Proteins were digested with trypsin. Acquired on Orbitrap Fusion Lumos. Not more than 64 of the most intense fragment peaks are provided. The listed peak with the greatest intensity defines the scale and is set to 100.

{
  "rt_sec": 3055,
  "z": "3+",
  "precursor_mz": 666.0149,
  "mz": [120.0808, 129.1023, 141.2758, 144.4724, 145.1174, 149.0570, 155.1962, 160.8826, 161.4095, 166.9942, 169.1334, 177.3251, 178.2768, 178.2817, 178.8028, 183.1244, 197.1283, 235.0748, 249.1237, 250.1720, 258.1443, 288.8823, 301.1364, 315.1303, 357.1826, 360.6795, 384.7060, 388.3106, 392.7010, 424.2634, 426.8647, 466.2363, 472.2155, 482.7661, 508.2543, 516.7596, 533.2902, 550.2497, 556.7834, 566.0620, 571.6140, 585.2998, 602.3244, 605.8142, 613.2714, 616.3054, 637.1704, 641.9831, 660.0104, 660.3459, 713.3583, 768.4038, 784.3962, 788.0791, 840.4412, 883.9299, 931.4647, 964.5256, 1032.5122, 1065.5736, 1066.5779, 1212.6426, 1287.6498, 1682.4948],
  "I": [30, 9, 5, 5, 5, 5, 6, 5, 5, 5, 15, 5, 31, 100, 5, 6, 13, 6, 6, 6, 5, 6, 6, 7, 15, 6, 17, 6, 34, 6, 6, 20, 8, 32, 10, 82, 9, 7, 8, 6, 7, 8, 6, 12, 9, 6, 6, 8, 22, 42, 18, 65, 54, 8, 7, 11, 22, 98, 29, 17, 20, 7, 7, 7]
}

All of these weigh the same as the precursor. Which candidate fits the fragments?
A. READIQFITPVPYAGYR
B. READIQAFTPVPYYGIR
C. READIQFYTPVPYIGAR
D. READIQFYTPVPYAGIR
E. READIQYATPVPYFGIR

Candidate B, READIQAFTPVPYYGIR. The b and y ions that match come to 5 for A, 16 for B, 4 for C, 4 for D and 4 for E.

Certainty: 99%
Peak labels: 120.0808 [immonium F], 169.1334 [int PV-CO], 197.1283 [int PV], 249.1237 [int FT], 384.7060 [y6 2+], 392.7010 [b7 2+], 466.2363 [b8 2+], 472.2155 [b4], 482.7661 [y8 2+], 516.7596 [b9 2+], 533.2902 [y9 2+], 585.2998 [b5], 605.8142 [b11-H2O 2+], 660.0104 [prec-H2O 3+], 660.3459 [prec-NH3 3+], 713.3583 [b6], 768.4038 [y6], 784.3962 [b7], 931.4647 [b8], 964.5256 [y8], 1032.5122 [b9], 1065.5736 [y9], 1066.5779 [y9 isotope], 1212.6426 [y10]